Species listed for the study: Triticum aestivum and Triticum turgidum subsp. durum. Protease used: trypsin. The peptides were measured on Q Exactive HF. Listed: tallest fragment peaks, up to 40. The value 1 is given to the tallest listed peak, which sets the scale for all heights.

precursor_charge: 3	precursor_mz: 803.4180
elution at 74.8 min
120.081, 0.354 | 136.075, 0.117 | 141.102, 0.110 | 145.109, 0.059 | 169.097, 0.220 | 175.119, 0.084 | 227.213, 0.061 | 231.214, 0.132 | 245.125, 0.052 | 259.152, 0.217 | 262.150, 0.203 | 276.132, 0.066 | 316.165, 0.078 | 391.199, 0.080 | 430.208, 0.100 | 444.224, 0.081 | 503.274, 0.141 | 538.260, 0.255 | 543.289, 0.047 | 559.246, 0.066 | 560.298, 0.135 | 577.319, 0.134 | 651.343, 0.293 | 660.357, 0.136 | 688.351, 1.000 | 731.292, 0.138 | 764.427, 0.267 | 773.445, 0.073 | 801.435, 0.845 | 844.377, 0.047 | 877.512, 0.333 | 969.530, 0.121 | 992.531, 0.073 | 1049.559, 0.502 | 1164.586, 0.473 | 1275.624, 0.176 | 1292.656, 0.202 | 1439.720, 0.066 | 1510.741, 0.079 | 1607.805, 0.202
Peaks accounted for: 175.119 -> y1 +R, 262.150 -> y2 +S, 391.199 -> y3 +E, 538.260 -> y4 +F, 651.343 -> y5 +L, 764.427 -> y6 +L, 877.512 -> y7 +L, 992.531 -> y8 +D, 1049.559 -> y9 +G, 1164.586 -> y10 +D, 1292.656 -> y11 +Q, 1439.720 -> y12 +F, 1510.741 -> y13 +A, 1607.805 -> y14 +P, 259.152 -> b1 +(+144.10)-N, 503.274 -> b3 +PF, 560.298 -> b4 +G, 688.351 -> b5 +Q, 801.435 -> b6 +I, 969.530 -> b8 +PA, 245.125 -> y2-NH3, 1275.624 -> y11-NH3, 660.357 -> a5, 773.445 -> a6, 141.102 -> int(PA-CO), 169.097 -> int(PA), 276.132 -> int(FQ), 316.165 -> int(PAF), 430.208 -> int(PFGQ), 444.224 -> int(PAFQ), 543.289 -> int(PFGQI), 559.246 -> int(PAFQD), 120.081 -> imm. F, 145.109 -> cleaved tag
Shortlist:
- (+144.10)-NPFGQIPAFQDGDLLLFESR	uncertain
- (+144.10)-NPFGQIPAFQDGDLILFESR	uncertain
I/L variants: identical fragment masses.
Measured neutral mass: 2407.232 Da